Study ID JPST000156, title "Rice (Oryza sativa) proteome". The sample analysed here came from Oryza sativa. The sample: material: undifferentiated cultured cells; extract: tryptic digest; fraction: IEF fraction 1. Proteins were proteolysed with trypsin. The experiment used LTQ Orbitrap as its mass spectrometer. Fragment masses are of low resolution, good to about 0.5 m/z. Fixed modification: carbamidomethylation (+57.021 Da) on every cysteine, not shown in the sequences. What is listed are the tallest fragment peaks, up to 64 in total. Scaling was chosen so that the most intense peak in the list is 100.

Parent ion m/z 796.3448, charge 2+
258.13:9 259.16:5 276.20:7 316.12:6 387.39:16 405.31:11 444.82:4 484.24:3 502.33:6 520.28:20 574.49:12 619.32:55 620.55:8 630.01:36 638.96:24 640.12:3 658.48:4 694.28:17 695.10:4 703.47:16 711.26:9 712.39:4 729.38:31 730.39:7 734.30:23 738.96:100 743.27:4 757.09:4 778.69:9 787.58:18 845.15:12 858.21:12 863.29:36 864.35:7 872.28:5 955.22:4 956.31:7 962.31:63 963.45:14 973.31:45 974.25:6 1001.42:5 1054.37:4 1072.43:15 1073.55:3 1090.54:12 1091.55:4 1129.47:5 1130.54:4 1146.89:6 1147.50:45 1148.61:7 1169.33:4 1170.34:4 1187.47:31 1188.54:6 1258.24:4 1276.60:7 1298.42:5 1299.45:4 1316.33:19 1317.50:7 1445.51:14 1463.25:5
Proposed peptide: DAEEGKVEDVDEEK (99%)
Mods: none
Chemical formula: C64H102N16O31
Share of listed intensity explained: 87%
Measured neutral mass: 1590.675 Da
Assigned peaks: 258.13: y2-H2O, 276.20: y2, 316.12: b3, 405.31: y3, 484.24: b5-H2O, 520.28: y4, 574.49: y10^2+, 619.32: y5, 630.01: b6 or y11-H2O^2+, 638.96: y11^2+, 694.28: y12-H2O^2+, 703.47: y12^2+, 711.26: b7-H2O, 729.38: b7, 730.39: b7 13C, 734.30: y6, 738.96: y13^2+, 787.58: prec-H2O^2+, 858.21: b8, 863.29: y7, 864.35: y7 13C, 955.22: b9-H2O, 956.31: b9-NH3, 962.31: y8, 963.45: y8 13C, 973.31: b9, 974.25: b9 13C, 1054.37: b10-H2O, 1072.43: b10, 1090.54: y9, 1091.55: y9 13C, 1129.47: y10-H2O, 1147.50: y10, 1148.61: y10 13C, 1169.33: b11-H2O, 1170.34: b11-NH3, 1187.47: b11, 1188.54: b11 13C, 1276.60: y11, 1298.42: b12-H2O, 1316.33: b12, 1317.50: b12 13C, 1445.51: b13